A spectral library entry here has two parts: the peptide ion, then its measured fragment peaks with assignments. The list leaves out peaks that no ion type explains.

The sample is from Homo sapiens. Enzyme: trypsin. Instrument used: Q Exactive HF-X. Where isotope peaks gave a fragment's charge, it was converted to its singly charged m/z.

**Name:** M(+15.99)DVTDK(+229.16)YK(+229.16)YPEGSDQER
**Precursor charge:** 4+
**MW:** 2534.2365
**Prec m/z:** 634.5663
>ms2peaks
101.071 0.14 <Q immonium>
136.076 0.33 <Y immonium>
175.119 0.37 <y1>
199.071 0.16 <b2-64>
230.170 1.00 <tag ion>
263.070 0.36 <b2>
298.140 0.20 <b3-64>
362.138 0.23 <b3>
432.220 0.45 <y3>
691.301 0.39 <y6>
820.344 0.19 <y7>
878.588 0.09 <int K(+229.16)YK(+229.16)>
917.397 0.96 <y8>
993.613 0.11 <int DK(+229.16)YK(+229.16)>
1041.650 0.19 <int K(+229.16)YK(+229.16)Y>
1080.460 0.22 <y9>
1391.795 0.22 <b8-64>
1437.719 0.14 <y10>
1600.779 0.17 <y11>
1958.037 0.44 <y12>
2073.067 0.33 <y13>
2174.115 0.95 <y14>
2273.187 0.38 <y15>
2388.212 0.25 <y16>
Match probability: 99%

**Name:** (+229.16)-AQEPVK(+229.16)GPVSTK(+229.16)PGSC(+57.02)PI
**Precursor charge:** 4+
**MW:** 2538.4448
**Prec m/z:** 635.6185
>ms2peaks
133.043 0.07 <C(cam) immonium>
224.103 0.05 <int PGS-18>
229.155 0.80 <y2>
230.170 0.80 <tag ion>
242.114 0.10 <int PGS>
301.208 0.09 <b1>
389.185 0.06 <y3>
402.144 0.18 <int PGSC(+57.02)>
429.266 0.09 <b2>
530.314 0.05 <a3>
558.309 0.21 <b3>
630.292 0.23 <y6>
1111.689 0.24 <b6>
1168.710 0.23 <b7>
1336.836 0.09 <a9>
1364.833 0.09 <b9>
1451.865 0.06 <b10>
1552.916 0.05 <b11>
1882.175 0.74 <a12>
1892.160 0.05 <b12-18>
1910.170 1.00 <b12>
2064.245 0.08 <b14>
2123.281 0.20 <a15>
2133.269 0.07 <b15-18>
2151.279 0.16 <b15>
2283.313 0.63 <a16>
2311.310 0.13 <b16>
Match probability: 99%